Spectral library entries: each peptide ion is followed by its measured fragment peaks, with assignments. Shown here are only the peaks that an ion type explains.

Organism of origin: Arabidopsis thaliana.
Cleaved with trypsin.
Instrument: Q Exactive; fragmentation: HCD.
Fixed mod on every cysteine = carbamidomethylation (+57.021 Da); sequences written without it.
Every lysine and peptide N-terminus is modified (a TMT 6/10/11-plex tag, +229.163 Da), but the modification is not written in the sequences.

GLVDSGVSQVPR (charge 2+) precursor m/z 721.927
112.088 7 imm. R-NH3
158.094 12 y1-NH3
175.121 28 y1
216.101 12 int SQ
230.174 100 intact tag
255.149 49 y2-NH3
272.175 41 y2
287.194 34 b1
288.203 6 b1 isotope
354.214 10 y3-NH3
372.287 25 a2
400.281 35 b2
499.350 16 b3
586.336 6 y5
614.379 59 b4
701.414 15 b5
712.917 15 p-H2O++
758.439 48 b6
829.466 96 y8
857.507 25 b7
926.517 13 b8-H2O
944.521 42 b8
1043.560 15 y10
1054.590 10 b9-H2O
1072.601 23 b9
1156.667 7 y11
1171.672 11 b10
Confidence: almost certain

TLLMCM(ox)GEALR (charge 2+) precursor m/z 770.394
133.043 3 imm. C(cam)
158.092 6 y1-NH3
175.118 28 y1
230.169 42 intact tag
271.175 3 y2-NH3
288.202 7 y2
303.222 6 a1
331.216 17 b1
342.214 2 y3-NH3
359.239 10 y3
416.306 3 a2
426.292 3 b2-H2O
444.302 15 b2
529.392 3 a3
545.302 4 y5
557.385 19 b3
628.336 4 y6-CH4SO
688.418 15 b4
738.396 100 p-CH4SO++
788.371 7 y7-CH4SO
820.451 4 a5
848.454 8 b5
919.406 10 y8-CH4SO
988.526 4 b7-CH4SO
1032.484 10 y9-CH4SO
1117.559 7 b8-CH4SO
1145.588 10 y10-CH4SO
1146.575 6 y10-CH4SO isotope
1188.596 6 b9-CH4SO
Confidence: almost certain

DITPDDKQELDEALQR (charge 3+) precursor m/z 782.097
158.093 12 y1-NH3
175.120 56 y1
230.171 100 intact tag
345.201 38 b1
458.280 26 b2
487.300 14 y4
559.337 31 b3
616.347 41 y5
729.917 26 y10++
730.419 34 y10++ isotope
771.408 26 b5
787.415 16 y11++
864.971 18 b11++
886.446 22 b6
893.469 19 y13++
893.967 25 y13++ isotope
Confidence: almost certain

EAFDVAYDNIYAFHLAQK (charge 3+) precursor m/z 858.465
110.073 79 imm. H
120.082 24 imm. F
136.077 81 imm. Y
207.115 7 int AY-CO
223.159 12 int HL-CO
230.079 6 int DN
230.173 82 intact tag
235.111 6 int AY
251.153 13 int HL
257.142 5 int FH-CO
279.101 8 int YD
285.138 14 int FH
331.222 9 a1
350.139 10 int AYD
356.175 9 int AFH
359.216 36 b1
376.280 39 y1
393.145 13 int YDN
398.224 6 int FHL
413.266 18 y5++
430.254 10 b2
487.312 8 y2-NH3
504.341 34 y2
575.379 100 y3
577.326 7 b3
688.464 65 y4
689.478 19 y4 isotope
692.353 71 b4
791.424 59 b5
825.526 37 y5
862.461 99 b6
972.594 22 y6
973.584 9 y6 isotope
1025.527 16 b7
1043.635 14 y7
1140.556 38 b8
1206.700 17 y8
1254.599 49 b9
1367.683 14 b10
1530.753 5 b11
1531.749 6 b11 isotope
1601.786 6 b12
Confidence: almost certain